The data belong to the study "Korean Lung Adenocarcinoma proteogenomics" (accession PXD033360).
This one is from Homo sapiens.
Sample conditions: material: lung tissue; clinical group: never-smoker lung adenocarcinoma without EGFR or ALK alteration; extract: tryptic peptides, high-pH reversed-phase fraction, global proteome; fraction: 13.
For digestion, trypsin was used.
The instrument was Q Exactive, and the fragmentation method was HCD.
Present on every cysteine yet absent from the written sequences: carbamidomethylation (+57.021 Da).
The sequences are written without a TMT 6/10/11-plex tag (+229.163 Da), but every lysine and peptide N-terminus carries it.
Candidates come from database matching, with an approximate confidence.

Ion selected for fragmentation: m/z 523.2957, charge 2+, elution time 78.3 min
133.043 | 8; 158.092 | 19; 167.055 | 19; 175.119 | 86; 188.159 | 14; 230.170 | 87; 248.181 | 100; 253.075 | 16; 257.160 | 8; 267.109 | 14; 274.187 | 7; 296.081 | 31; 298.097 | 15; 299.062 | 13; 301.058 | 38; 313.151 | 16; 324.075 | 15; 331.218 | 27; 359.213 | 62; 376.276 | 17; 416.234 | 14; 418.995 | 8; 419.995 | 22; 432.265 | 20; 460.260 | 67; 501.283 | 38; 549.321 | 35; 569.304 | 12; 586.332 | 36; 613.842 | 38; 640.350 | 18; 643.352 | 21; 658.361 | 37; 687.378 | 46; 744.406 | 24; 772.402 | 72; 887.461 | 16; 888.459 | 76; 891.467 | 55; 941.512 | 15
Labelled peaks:
mz,ion
158.092,y1-17
175.119,y1
230.170,intact tag
257.160,y2-17
274.187,y2
313.151,internal-PTN
331.218,a1
359.213,b1
432.265,a2
460.260,b2
569.304,y5-17
586.332,y5
640.350,b4-18
658.361,b4
687.378,y6
744.406,a5
772.402,b5
Possible identities:
1. ETPTNVR, probability 0.98
PTMs: only the fixed ones
Share of listed intensity explained: 50%
Bond coverage: 5 of 6
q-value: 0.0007
Precursor neutral mass: 1044.577 Da
Order not fixed by the main ion series: P3-T4